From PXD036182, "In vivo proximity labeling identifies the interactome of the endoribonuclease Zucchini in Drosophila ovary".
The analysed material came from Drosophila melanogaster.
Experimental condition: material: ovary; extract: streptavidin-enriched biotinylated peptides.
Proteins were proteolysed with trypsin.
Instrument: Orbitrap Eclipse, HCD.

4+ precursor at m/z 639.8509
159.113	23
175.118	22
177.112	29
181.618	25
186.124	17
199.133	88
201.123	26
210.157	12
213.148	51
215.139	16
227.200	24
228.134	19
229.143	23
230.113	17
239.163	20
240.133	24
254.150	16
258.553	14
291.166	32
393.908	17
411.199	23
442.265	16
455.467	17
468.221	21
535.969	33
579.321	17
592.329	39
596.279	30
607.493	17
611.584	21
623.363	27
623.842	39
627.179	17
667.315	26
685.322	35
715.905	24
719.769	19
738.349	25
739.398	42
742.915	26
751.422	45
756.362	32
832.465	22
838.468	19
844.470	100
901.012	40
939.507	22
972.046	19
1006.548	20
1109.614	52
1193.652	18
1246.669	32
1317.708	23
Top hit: AGSGGVGQAAISVALAHGLTVFTTVGSK - 99%
Modifications: none
Formula: C112H186N32O36
Monoisotopic mass: 2555.3708 Da
Intensity explained: 54%
Residues the ladder does not order: A1-Q8, S12-V13, G18-L19, T23-V25, G26-K28
Ion assignments:
291.166 → y3 +GSK
592.329 → y6 +TTV
739.398 → y7 +F
838.468 → y8 +V
939.507 → y9 +T
1109.614 → y11 +GL
1246.669 → y12 +H
623.842 → y12++
1317.708 → y13 +A
715.905 → y14++ +L
751.422 → y15++ +A
844.470 → y17++ +SV
901.012 → y18++ +I
972.046 → y20++ +AA
685.322 → b9
756.362 → b10 +A
742.915 → y15-NH3++
411.199 → b6-H2O
468.221 → b7-H2O
596.279 → b8-H2O
667.315 → b9-H2O
738.349 → b10-H2O
201.123 → internal IS
215.139 → internal LT